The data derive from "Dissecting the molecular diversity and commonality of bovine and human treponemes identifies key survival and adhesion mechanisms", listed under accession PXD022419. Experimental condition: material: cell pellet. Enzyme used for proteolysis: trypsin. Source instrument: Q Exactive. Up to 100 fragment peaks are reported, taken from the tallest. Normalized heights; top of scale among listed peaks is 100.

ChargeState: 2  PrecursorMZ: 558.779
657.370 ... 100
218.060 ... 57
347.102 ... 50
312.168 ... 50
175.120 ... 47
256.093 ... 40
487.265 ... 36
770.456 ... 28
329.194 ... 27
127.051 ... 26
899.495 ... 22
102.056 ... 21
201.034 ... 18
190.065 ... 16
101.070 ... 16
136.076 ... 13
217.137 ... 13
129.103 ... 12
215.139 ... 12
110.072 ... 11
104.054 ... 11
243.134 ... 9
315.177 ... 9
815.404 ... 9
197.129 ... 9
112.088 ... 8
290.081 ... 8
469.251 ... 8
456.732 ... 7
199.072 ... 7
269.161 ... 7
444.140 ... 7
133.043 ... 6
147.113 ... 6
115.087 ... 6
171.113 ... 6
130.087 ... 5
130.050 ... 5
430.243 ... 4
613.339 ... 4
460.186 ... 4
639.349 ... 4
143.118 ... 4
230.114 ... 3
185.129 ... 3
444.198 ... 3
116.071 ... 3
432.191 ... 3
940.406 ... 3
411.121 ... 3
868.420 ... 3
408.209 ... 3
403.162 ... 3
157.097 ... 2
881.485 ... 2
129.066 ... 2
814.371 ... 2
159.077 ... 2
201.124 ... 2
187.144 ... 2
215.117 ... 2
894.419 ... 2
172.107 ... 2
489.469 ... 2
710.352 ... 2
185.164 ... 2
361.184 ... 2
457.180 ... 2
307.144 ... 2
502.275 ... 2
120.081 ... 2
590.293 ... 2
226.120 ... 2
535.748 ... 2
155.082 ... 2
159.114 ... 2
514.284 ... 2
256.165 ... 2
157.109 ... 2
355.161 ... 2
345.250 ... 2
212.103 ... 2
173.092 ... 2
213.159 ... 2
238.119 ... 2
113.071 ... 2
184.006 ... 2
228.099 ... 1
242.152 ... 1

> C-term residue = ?
Residue: arginine (R).

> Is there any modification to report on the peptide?
Yes: carbamidomethylation on C2.

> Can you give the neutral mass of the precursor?
Take the m/z, subtract 1.00728, multiply what remains by 2, and you get 1115.543 Da.

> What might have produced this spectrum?
- GC(+57.02)EIVAGTPGR - confident

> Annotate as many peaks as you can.
ion	m/z
y7	657.37
b2	218.06
b3	347.10
y3-NH3	312.17
y1	175.12
y5	487.27
y8	770.46
y3	329.19
y9	899.50
imm(E)	102.06
a2	190.07
AG-CO internal	101.07
EI-CO internal	215.14
EI internal	243.13
imm(R-NH3)	112.09
C(+57.02)E internal	290.08
y5-H2O	469.25
imm(C(cam))	133.04
VA internal	171.11
y4	430.24
b4	460.19
VA-CO internal	143.12
AGT internal	230.11
a4	432.19
y9-H2O	881.49
AG internal	129.07
GT internal	159.08
y2-NH3	215.12
IV-CO internal	185.16
PG internal	155.08
y1-H2O	157.11
AGT-H2O internal	212.10
IV internal	213.16